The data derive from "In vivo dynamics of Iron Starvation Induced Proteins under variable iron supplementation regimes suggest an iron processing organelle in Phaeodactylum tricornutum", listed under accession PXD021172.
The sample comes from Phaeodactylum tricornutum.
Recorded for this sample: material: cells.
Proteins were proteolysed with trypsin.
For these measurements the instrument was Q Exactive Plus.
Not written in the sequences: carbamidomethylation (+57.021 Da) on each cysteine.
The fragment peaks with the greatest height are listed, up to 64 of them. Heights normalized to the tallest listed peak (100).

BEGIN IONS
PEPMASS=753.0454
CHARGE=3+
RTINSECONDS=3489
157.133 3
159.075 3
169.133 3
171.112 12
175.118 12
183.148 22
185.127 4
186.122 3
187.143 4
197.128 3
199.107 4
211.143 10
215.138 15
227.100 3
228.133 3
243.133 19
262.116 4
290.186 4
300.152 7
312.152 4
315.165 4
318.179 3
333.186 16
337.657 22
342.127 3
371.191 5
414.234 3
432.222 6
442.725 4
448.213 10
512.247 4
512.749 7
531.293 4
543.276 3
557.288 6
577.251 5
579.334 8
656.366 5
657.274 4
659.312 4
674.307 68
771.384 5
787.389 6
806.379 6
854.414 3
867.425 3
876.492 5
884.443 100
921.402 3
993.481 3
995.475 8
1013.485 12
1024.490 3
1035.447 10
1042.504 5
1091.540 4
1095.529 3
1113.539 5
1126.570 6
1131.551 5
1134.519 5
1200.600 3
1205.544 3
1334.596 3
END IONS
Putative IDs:
#1 LESGGLVDTTSALEPLPEDASR | 0.99
PTMs: none; Molecular formula: C95H157N25O38; Calculated mass: 2256.1121 Da; Precursor error: +1.0 ppm; Bond coverage: 12 of 21; Organism: Phaeodactylum tricornutum; Stretches of unproven order: L1-E2, S3-L6, V7-D8, T9-A12, A20-S21
Peak assignments: 175.118 (y1), 333.186 (y3), 448.213 (y4), 577.251 (y5), 674.307 (y6), 337.657 (y6++), 787.389 (y7), 884.443 (y8), 442.725 (y8++), 1013.485 (y9), 1126.570 (y10), 243.133 (b2), 557.288 (b6), 771.384 (b8), 1131.551 (b12), 657.274 (y6-NH3), 867.425 (y8-NH3), 995.475 (y9-H2O), 312.152 (b3-H2O), 854.414 (b9-H2O), 1042.504 (b11-H2O), 1113.539 (b12-H2O), 215.138 (a2), 157.133 (internal AL-CO), 159.075 (internal SA), 171.112 (internal GL), 183.148 (internal PL-CO), 185.127 (internal AL), 199.107 (internal EP-CO), 211.143 (internal PL), 227.100 (internal EP), 228.133 (internal GGL), 315.165 (internal SGGL), 342.127 (internal PED)